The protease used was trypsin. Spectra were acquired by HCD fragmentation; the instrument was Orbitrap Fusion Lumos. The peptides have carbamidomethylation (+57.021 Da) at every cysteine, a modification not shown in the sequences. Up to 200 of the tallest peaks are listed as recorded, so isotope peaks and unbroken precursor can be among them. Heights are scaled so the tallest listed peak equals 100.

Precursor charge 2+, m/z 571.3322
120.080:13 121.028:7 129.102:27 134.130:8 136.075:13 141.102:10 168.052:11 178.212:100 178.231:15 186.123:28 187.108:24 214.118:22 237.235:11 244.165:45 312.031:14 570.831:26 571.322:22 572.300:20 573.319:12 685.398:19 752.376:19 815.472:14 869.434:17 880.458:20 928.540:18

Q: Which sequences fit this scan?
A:
- NVIK(+114.04)TLDPK [99%]

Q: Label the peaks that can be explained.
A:
| m/z | ion |
|---|---|
| 129.102 | y1-H2O |
| 186.123 | a2 |
| 214.118 | b2 |
| 244.165 | y2 |
| 572.300 | int K(+114.04)TLD |
| 573.319 | y5 |
| 815.472 | y6 |
| 928.540 | y7 |

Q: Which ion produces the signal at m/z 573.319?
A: The ion y5 gives the peak at m/z 573.319; it corresponds to the last 5 residues (TLDPK), charge 1+.